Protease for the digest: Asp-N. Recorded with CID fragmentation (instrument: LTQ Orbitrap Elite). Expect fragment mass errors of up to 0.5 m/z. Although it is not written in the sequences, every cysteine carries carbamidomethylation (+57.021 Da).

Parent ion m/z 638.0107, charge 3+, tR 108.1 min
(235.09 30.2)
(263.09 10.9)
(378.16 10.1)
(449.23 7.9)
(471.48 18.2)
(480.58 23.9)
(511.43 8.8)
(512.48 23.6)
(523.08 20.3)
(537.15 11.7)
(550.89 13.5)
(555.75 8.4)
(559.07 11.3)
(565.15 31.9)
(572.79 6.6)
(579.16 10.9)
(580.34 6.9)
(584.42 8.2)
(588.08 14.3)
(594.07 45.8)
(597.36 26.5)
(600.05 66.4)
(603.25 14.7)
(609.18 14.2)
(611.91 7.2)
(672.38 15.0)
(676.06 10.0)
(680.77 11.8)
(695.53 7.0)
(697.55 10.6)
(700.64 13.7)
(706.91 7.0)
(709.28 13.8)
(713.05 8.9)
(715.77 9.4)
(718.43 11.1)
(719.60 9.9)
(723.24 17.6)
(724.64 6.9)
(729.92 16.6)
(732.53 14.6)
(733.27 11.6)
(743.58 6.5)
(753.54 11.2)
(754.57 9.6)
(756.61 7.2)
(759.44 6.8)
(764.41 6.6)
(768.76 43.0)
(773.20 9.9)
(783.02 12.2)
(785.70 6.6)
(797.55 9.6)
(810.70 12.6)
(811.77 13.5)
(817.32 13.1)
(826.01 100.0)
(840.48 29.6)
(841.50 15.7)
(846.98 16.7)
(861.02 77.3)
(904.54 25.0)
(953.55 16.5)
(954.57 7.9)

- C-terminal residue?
  Serine, i.e. S.

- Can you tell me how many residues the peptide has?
  The peptide has 17 residues.

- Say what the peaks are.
  m/z 235.09: a2
m/z 263.09: b2
m/z 378.16: b3
m/z 449.23: b4
m/z 480.58: b8^2+
m/z 537.15: b9^2+
m/z 550.89: y15^3+
m/z 600.05: y16^3+
m/z 676.06: y12^2+
m/z 709.28: b12^2+
m/z 718.43: b6
m/z 732.53: y13^2+
m/z 753.54: y7
m/z 840.48: y8
m/z 841.50: y8 iso1
m/z 953.55: y9
m/z 954.57: y9 iso1

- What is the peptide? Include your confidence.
  DFDAIRKLLSEKFGVSS, 0.99

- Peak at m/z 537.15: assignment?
  mz=537.15; ion=b9^2+; description=the first 9 residues (DFDAIRKLL), charge 2+